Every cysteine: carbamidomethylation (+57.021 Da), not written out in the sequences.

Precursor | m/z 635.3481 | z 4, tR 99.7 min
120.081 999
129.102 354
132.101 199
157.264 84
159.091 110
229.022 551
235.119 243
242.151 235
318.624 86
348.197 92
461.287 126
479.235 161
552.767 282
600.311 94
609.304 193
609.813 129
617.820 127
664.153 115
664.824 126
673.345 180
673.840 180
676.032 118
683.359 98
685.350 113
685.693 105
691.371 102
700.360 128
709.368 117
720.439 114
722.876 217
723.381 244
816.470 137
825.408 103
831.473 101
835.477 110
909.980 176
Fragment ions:
- 132.101: y1
- 720.439: y6
- 479.235: b9++
- 552.767: b10++
- 609.304: b11++
- 673.345: b12++
- 722.876: b13++
- 909.980: b16++
- 242.151: y2-H2O
- 831.473: y7-NH3
- 120.081: b3-H2O++
- 600.311: b11-H2O++
- 664.824: b12-NH3++
- 235.119: PH internal
- 461.287: PHII internal
- 723.381: b13++ isotope
Putative peptide: KAGEDEKQAFLQVFVQPHIIQL (prob. 0.90)
Modifications: none | Chemical formula: C117H184N30O33 | Theoretical neutral mass: 2537.3642 Da | Precursor mass error: -0.4 ppm | Matched intensity: 56% | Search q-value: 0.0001 | Precursor neutral mass: 2537.363 Da | Order not shown by the fragments: K1-A9, F14-Q16, P17-Q21

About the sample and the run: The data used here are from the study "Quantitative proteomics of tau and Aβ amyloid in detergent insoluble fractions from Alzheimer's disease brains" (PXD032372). Organism(s): Homo sapiens. Experimental condition: material: frontal cortex; clinical group: Alzheimer's disease. Proteolytic enzyme: Lys-N. Instrument = Orbitrap Eclipse; fragmentation = HCD.